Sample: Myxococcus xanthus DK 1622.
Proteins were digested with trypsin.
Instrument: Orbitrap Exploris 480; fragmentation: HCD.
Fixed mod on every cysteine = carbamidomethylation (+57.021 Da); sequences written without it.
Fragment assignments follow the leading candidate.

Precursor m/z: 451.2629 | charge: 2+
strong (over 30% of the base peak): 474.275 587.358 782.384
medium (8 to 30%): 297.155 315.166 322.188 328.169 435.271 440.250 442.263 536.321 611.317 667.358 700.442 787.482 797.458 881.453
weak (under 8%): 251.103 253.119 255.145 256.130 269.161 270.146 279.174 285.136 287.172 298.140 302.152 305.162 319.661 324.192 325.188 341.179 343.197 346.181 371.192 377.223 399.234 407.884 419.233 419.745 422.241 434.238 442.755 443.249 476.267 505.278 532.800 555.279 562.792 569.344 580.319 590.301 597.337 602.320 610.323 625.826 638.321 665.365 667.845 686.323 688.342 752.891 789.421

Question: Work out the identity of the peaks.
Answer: a3 at 287.172, b3-H2O at 297.155, b3-NH3 at 298.140, b3 at 315.166, internal-PMV at 328.169, y3 at 377.223, y4 at 474.275, y5 at 587.358, y6 at 700.442, y7 at 787.482

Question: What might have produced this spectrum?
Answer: NSLIPMVK
Certainty: 99%
Alternative assignments: -
Further peaks fit a co-eluting peptide: MPDKVDMTIFR/3 at m/z 451.56, with y2 at 322.188, y3 at 435.271, y4 at 536.321, y5 at 667.358, b6 at 686.323, y6 at 782.384, y7 at 881.453